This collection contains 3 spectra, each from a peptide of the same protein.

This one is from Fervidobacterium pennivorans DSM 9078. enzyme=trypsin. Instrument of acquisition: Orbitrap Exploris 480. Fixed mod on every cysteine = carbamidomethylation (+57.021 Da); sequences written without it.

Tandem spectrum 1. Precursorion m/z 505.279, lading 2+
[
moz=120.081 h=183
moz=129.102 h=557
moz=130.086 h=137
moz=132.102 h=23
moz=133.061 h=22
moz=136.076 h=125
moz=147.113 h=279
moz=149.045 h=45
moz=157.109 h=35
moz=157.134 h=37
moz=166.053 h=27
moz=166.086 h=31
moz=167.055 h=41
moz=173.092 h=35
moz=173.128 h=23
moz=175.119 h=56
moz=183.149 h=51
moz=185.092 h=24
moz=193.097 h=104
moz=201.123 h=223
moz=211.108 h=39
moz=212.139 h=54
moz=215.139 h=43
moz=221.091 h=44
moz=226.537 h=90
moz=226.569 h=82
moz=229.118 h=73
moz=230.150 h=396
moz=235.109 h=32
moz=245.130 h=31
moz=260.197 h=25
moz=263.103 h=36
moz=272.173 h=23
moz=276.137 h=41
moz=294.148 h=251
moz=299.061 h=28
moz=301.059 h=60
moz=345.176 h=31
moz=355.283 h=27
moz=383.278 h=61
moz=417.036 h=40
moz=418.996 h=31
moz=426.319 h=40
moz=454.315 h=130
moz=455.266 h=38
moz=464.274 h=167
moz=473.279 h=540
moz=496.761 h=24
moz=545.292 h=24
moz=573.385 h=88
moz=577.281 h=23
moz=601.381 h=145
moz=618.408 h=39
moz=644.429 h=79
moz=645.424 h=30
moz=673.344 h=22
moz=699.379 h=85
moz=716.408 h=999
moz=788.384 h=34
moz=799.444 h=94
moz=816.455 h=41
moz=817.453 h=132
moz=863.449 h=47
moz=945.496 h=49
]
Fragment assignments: 120.08: immonium F; 129.10: y1-18; 130.09: y1-17; 147.11: y1; 230.15: y2-64; 276.14: y2-18; 294.15: y2; 345.18: y3-64; 355.28: a3; 383.28: b3; 426.32: a4; 454.32: b4; 473.28: prec-64^2; 496.76: prec-17^2; 573.39: a5; 601.38: b5; 699.38: b6-17; 716.41: b6; 799.44: b7-64; 863.45: b7
What it could be:
* RLLAFDM[+15.9949]K (secure, 99%)

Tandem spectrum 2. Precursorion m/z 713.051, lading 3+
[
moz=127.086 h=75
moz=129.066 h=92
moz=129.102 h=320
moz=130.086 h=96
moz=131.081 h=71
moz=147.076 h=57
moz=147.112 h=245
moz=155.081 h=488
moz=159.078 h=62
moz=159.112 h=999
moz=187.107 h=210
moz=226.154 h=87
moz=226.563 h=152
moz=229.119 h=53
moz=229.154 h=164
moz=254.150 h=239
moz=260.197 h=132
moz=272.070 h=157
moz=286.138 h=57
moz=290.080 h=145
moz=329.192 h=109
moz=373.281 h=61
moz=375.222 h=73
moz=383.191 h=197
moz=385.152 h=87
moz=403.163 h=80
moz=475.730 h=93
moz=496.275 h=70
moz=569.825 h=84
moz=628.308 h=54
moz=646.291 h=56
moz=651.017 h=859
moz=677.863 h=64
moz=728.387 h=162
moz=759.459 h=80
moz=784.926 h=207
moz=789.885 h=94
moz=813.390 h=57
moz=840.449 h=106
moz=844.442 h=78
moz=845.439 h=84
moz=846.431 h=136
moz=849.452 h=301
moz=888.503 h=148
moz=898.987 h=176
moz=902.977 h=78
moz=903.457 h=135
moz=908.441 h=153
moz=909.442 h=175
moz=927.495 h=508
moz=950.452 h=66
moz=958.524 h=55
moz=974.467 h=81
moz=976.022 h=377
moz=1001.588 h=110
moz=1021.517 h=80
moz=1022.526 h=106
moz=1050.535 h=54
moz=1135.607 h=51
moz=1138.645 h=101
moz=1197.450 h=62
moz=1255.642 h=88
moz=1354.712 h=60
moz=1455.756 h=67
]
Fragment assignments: 127.09: int. PG-28; 129.10: y1-18; 130.09: y1-17; 147.11: y1; 155.08: int. PG; 159.11: a2; 187.11: b2; 229.12: int. VE; 254.15: int. VPG; 260.20: y2; 286.14: int. GVE; 373.28: y3; 383.19: int. PGVE; 496.28: int. PGVEL; 569.83: y9^2; 651.02: y17^3; 677.86: y11^2; 728.39: y12^2; 759.46: y6; 784.93: y13^2; 840.45: y14-18^2; 849.45: y14^2; 888.50: y7; 898.99: y15^2; 927.50: y16^2; 976.02: y17^2; 1001.59: y8; 1138.65: y9; 1354.71: y11; 1455.76: y12
What it could be:
* SVPGVELTSEHLEKEELLK (secure, 99%)
Likely interfering peptide: ECLITDM[+15.9949]AVLDK, charge 2, m/z 712.34; its peaks: 290.08: b2; 375.22: y3; 403.16: b3; 908.44: y8; 1021.52: y9

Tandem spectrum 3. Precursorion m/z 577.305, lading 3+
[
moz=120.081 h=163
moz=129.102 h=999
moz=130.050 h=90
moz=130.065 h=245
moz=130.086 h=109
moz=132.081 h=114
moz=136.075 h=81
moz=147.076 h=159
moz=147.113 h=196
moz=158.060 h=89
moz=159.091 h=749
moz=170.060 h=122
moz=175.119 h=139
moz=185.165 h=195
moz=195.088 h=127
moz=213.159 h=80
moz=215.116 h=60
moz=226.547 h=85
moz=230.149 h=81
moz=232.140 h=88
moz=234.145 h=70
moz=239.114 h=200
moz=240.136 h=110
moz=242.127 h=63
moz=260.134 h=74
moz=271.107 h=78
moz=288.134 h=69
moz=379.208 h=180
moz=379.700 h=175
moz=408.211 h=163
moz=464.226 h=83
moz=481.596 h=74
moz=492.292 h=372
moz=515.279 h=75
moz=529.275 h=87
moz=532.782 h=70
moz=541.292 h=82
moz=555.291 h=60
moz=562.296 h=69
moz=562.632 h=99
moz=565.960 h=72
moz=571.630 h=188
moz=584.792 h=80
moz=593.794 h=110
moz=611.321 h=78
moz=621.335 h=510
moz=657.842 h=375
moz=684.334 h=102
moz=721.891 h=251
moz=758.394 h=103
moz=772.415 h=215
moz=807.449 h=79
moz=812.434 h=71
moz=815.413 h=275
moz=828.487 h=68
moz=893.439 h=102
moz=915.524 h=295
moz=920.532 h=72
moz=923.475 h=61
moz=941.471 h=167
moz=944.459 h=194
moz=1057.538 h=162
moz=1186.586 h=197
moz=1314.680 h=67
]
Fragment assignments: 120.08: immonium F; 159.09: immonium W; 175.12: y1; 195.09: int. GH; 215.12: y2-17; 230.15: int. TK; 232.14: y2; 288.13: b2; 379.21: y3; 379.70: y6^2; 408.21: y7^2; 481.60: y12^3; 492.29: y4; 515.28: y13^3; 529.28: y9^2; 555.29: b9^2; 571.63: prec-17^3; 584.79: y10-18^2; 593.79: y10^2; 621.34: y5; 657.84: y11^2; 721.89: y12^2; 758.39: y6; 772.42: y13^2; 815.41: y7; 944.46: y8; 1057.54: y9; 1186.59: y10; 1314.68: y11
What it could be:
* WTKKELEGHELFGR (secure, 99%)

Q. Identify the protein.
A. Phosphoglycerate dehydrogenase-like oxidoreductase (Ferpe_0341, H9UAD9).

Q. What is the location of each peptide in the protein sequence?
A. SVPGVELTSEHLEKEELLK (19-37), WTKKELEGHELFGR (127-140), RLLAFDMK (157-164).

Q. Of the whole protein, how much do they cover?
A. A total of 41 of 302 residues (14%).